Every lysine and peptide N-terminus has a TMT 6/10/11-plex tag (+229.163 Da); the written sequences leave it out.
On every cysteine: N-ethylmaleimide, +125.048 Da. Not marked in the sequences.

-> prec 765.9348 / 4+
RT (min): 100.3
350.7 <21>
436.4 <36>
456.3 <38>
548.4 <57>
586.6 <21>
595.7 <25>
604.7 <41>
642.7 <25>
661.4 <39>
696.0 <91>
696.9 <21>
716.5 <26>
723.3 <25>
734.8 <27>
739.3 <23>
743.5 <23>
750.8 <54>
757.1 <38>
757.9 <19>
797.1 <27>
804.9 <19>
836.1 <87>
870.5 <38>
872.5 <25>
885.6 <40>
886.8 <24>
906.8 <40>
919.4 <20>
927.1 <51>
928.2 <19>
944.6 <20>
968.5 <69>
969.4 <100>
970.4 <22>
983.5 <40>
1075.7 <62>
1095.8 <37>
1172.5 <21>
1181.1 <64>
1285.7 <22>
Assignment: LKPNPSLLFSDVYQEMPAQLRR
Estimated confidence: highly likely, 90%
Next best: none close
Elemental formula: C133[13C]8H228N34[15N]2O37S
Calculated mass: 3059.6996 Da
Backbone bonds with an ion: 10 of 21
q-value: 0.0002
From protein: 2-oxoisovalerate dehydrogenase subunit alpha, mitochondrial (Bckdha, P50136)
Location: 398-419
Protein's organism: Mus musculus
Order not shown by the fragments: P3-N4, P5-S6, S10-D11, Y13-E15, M16-R22
Peak annotations: y11^2 at 696.0, b11^2 at 836.1, y20^2 at 1181.1, y18^2 at 1075.7, b6^2 at 548.4, y15^2 at 927.1, b12^2 at 885.6, y16^2 at 983.5, y21^3 at 906.8, b8^2 at 661.4, y14^2 at 870.5, b4^2 at 456.3, b15^2 or b6 at 1095.8, y7^2 at 436.4, b9^2 at 734.8, y13^2 at 797.1, y6-NH3 at 723.3, b2^2 at 350.7

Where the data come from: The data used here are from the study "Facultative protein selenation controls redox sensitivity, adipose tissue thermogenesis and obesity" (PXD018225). Sample: Mus musculus. The proteins underwent trypsin digestion. The fragmentation method was CID, and the measurements were made on LTQ Orbitrap Velos. Expect fragment mass errors of up to 0.5 m/z.